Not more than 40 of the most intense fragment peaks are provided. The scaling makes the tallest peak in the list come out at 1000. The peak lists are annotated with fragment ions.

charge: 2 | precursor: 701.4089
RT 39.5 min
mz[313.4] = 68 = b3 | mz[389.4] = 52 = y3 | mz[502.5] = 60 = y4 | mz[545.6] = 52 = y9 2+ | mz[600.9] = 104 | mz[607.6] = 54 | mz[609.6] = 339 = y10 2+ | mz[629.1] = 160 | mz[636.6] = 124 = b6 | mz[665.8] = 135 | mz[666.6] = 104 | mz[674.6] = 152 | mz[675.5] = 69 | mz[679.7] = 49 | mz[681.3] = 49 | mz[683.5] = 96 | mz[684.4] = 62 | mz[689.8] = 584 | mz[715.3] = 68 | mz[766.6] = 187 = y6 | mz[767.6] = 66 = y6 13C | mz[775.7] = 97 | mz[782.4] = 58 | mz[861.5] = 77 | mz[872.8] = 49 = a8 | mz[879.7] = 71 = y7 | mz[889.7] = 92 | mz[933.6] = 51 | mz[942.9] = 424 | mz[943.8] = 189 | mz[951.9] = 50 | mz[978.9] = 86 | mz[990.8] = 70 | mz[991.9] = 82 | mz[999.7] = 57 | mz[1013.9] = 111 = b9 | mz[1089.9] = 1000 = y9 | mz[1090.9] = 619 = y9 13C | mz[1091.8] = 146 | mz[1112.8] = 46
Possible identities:
  ALQPIITYLNQK (99%)
Explained intensity: 47%
Backbone bonds with an ion: 6 of 11
Observed mass: 1400.803 Da

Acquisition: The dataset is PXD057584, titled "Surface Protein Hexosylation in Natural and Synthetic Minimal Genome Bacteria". Organisms in this study: Mycoplasmoides genitalium G37 and Mycoplasma mycoides subsp. capri str. GM12. Protease: trypsin. For these measurements the instrument was LTQ Orbitrap Velos Pro. Expect fragment mass errors of up to 0.5 m/z.